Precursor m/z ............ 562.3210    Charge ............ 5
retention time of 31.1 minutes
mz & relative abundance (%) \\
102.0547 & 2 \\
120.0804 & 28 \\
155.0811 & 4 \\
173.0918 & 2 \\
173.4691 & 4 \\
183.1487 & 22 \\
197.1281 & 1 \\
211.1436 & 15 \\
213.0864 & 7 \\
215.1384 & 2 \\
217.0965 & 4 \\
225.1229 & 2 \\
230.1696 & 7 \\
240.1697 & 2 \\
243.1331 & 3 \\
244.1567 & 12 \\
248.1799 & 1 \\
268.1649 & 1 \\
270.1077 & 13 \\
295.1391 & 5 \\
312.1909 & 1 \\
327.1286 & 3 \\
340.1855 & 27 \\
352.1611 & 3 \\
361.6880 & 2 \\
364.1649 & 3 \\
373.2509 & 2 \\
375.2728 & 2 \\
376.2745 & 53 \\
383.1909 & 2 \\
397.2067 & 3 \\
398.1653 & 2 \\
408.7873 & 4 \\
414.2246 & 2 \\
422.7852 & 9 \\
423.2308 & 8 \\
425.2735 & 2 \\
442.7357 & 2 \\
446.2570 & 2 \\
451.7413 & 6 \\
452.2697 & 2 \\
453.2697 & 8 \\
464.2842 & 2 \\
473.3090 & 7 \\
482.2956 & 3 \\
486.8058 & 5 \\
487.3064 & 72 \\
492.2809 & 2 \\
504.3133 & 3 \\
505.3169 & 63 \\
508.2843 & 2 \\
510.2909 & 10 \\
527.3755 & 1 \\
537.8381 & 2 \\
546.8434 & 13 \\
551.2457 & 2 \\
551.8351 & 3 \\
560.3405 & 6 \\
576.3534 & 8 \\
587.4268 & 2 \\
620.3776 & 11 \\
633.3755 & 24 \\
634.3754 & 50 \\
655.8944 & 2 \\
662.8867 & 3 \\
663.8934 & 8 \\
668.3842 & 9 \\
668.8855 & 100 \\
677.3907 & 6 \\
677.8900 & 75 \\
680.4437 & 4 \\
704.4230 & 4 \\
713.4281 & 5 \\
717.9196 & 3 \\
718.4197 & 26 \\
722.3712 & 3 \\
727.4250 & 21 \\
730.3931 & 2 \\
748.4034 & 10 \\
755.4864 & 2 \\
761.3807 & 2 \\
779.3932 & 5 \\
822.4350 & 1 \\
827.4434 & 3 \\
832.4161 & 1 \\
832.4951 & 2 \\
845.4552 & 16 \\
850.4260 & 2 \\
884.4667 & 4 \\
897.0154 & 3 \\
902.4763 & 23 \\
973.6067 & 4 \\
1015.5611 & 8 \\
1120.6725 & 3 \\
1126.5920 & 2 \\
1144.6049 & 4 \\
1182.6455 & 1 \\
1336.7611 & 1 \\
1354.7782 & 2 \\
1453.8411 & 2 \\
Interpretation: (tmt)-K(tmt)TGVEFFSVPIELGPN(deam)GAEK(tmt) 99%
PTMs: a TMT 6/10/11-plex tag on the N-terminus, a TMT 6/10/11-plex tag on K1, deamidation on N16 and a TMT 6/10/11-plex tag on K20
Theoretical neutral mass: 2806.5725 Da
Mass error: -1.4 ppm
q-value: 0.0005
Species: Chaetomium thermophilum
Peak annotations: 102.0547 -> immonium E; 120.0804 -> immonium F; 155.0811 -> internal GP; 183.1487 -> internal PI-CO; 197.1281 -> internal VP; 211.1436 -> internal PI; 213.0864 -> internal PN(deam); 215.1384 -> internal IE-CO; 225.1229 -> internal IE-H2O; 230.1696 -> intact tag; 243.1331 -> internal IE; 244.1567 -> y2-H2O++; 268.1649 -> internal LGP; 270.1077 -> internal GPN(deam); 327.1286 -> internal GPN(deam)G; 340.1855 -> internal PIE; 373.2509 -> b3++; 376.2745 -> y1+; 383.1909 -> internal LGPN(deam); 397.2067 -> internal ELGP; 414.2246 -> y6-H2O++; 422.7852 -> b4++; 423.2308 -> y6++; 442.7357 -> y7-H2O++; 451.7413 -> y7++; 453.2697 -> internal PIEL; 487.3064 -> b5++; 505.3169 -> y2+; 508.2843 -> y8++; 510.2909 -> internal PIELG; 551.8351 -> b6-H2O++; 576.3534 -> y3+; 587.4268 -> b1+; 633.3755 -> y4+; 634.3754 -> b7++; 668.8855 -> b8-H2O++; 677.8900 -> b8++; 718.4197 -> b9-H2O++; 727.4250 -> b9++; 730.3931 -> y5-H2O+; 748.4034 -> y5+; 827.4434 -> y6-H2O+; 832.4951 -> b11++; 845.4552 -> y6+; 884.4667 -> y7-H2O+; 897.0154 -> b12++; 902.4763 -> y7+; 973.6067 -> b5+; 1015.5611 -> y8+; 1120.6725 -> b6+; 1126.5920 -> y9-H2O+; 1144.6049 -> y9+; 1336.7611 -> b8-H2O+; 1354.7782 -> b8+; 1453.8411 -> b9+

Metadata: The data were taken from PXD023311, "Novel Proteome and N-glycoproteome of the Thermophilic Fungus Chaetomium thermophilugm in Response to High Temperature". In terms of species, the sample is from Thermochaetoides thermophila. Experimental condition: strain: CGMCC 3.17990; material: mycelium; medium: CCM medium; time: 3 days growth; temperature: 30, 50 and 55 °C mixed in one TMT set; fraction: 5. Protease: trypsin. Acquisition details: instrument Q Exactive Plus, fragmentation HCD.